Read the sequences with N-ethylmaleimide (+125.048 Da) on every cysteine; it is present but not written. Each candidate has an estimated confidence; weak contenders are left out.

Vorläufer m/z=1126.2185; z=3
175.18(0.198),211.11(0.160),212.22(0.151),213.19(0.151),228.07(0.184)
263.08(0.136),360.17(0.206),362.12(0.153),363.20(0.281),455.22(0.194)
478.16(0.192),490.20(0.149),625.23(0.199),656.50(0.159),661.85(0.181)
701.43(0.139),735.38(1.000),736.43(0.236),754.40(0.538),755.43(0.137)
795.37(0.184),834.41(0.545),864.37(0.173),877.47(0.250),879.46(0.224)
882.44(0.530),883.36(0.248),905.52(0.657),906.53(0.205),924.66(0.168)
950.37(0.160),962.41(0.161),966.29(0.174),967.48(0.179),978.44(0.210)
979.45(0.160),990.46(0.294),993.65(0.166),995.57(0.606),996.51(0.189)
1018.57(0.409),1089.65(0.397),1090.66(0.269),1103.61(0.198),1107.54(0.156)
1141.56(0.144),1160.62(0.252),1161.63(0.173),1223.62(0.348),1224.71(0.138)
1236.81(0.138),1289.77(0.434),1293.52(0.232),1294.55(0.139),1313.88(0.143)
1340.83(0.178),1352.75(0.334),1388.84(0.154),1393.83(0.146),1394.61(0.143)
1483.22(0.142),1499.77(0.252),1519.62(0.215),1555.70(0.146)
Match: SLRDDYEVSCPELDQLVEAALAVPGVYGSR 99%
Modified residues: only the fixed ones; Elemental formula: C147H230N38O51S; Precursor mass error: +1.3 ppm; Share of listed intensity explained: 42%; Backbone bonds with an ion: 13 of 29; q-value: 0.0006; Protein match: Galactokinase (GALK1, P51570); Position in protein: 313-342; Precursor neutral mass: 3375.634 Da; Stretches of unproven order: S1-E7, S9-C10, P11-E12, L13-L16, P24-S29
Matched peaks: {"y1": 175.18, "b4-NH3": 455.22, "b8 2+": 490.20, "y7": 735.38, "y7 M+1": 736.43, "y8": 834.41, "b7": 879.46, "y9": 905.52, "y9 M+1": 906.53, "b8": 978.44, "b8 M+1": 979.45, "y10": 1018.57, "y11": 1089.65, "y11 M+1": 1090.66, "y12": 1160.62, "y12 M+1": 1161.63, "b21 2+": 1236.81, "y13": 1289.77, "b10": 1293.52, "b10 M+1": 1294.55, "y14": 1388.84, "b12": 1519.62}

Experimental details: Organisms in this study: Homo sapiens and Mus musculus. The protein sample was treated with trypsin for digestion. These are HCD spectra acquired on Orbitrap Fusion Lumos. Fragment masses are of low resolution, good to about 0.5 m/z.